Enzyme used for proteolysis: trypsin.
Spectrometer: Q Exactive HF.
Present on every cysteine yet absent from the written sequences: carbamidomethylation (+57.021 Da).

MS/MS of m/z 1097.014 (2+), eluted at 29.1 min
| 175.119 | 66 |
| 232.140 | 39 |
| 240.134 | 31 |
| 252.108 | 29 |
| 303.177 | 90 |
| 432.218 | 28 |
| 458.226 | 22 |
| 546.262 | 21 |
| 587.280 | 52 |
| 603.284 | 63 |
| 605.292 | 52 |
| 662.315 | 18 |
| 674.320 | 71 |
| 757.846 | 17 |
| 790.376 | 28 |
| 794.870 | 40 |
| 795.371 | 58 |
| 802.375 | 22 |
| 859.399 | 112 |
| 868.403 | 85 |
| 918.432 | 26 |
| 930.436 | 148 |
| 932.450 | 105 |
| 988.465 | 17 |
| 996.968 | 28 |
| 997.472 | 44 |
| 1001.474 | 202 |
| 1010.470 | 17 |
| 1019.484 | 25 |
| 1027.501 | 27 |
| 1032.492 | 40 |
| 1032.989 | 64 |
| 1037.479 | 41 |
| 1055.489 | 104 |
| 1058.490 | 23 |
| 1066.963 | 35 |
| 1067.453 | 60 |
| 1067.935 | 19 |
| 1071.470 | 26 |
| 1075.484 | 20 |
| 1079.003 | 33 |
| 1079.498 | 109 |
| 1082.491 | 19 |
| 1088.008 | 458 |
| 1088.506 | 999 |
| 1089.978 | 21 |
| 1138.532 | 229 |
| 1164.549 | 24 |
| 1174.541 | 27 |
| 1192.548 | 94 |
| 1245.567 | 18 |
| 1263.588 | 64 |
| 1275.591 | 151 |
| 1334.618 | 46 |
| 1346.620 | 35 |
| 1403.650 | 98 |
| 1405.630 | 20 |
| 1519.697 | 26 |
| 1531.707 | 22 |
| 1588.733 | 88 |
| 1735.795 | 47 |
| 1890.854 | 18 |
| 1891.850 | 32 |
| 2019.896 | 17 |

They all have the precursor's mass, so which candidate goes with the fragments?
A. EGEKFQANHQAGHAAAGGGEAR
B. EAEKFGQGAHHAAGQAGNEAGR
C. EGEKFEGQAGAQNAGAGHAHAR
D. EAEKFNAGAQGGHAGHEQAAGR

Choice B (EAEKFGQGAHHAAGQAGNEAGR). Matched b and y ion counts: 6 for A, 34 for B, 3 for C and 18 for D.

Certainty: 0.99
Matched peaks: 175.119 (y1), 232.140 (y2), 303.177 (y3), 432.218 (y4), 546.262 (y5), 603.284 (y6), 674.320 (y7), 802.375 (y8), 859.399 (y9), 930.436 (y10), 1001.474 (y11), 1138.532 (y12), 1275.591 (y13), 1346.620 (y14), 1403.650 (y15), 1531.707 (y16), 1588.733 (y17), 794.870 (y17 2+), 1735.795 (y18), 868.403 (y18 2+), 932.450 (y19 2+), 996.968 (y20 2+), 1032.492 (y21 2+), 458.226 (b4), 605.292 (b5), 662.315 (b6), 790.376 (b7), 918.432 (b9), 1055.489 (b10), 1192.548 (b11), 1263.588 (b12), 1334.618 (b13), 1519.697 (b15), 1890.854 (b19), 757.846 (y16-NH3 2+), 988.465 (y20-NH3 2+), 587.280 (b5-H2O), 1037.479 (b10-H2O), 1174.541 (b11-H2O), 1245.567 (b12-H2O), 1164.549 (a11), 1088.008 (parent-H2O 2+), 1088.506 (parent-NH3 2+), 795.371 (y17 2+ iso1), 997.472 (y20 2+ iso1), 1032.989 (y21 2+ iso1), 1891.850 (b19 iso1)